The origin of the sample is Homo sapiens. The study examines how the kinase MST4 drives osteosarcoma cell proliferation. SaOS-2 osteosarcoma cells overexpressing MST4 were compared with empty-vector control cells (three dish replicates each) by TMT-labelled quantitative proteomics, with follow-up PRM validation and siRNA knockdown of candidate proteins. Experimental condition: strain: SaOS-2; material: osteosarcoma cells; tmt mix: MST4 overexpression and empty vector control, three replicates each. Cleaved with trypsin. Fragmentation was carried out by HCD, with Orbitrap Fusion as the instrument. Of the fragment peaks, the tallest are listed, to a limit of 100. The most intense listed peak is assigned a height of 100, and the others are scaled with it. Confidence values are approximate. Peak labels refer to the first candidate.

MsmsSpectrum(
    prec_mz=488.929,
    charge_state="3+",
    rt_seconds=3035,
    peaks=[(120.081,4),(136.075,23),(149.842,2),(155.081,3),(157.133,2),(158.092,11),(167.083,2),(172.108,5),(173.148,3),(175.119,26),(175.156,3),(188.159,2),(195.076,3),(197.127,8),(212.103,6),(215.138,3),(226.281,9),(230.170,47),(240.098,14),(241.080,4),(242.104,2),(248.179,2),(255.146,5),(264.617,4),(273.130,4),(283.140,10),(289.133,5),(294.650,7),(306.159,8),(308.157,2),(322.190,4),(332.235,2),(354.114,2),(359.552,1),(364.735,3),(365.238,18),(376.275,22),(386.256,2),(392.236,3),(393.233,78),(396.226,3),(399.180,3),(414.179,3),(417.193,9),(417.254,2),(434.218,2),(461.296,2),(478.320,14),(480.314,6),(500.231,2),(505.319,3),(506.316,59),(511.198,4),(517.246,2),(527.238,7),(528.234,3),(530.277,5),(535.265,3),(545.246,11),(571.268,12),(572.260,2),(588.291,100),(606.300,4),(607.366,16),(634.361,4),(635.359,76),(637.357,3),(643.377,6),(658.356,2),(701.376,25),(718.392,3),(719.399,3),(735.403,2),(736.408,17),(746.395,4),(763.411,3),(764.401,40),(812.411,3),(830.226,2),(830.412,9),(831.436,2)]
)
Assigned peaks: no assignments
Peptide call: no reliable match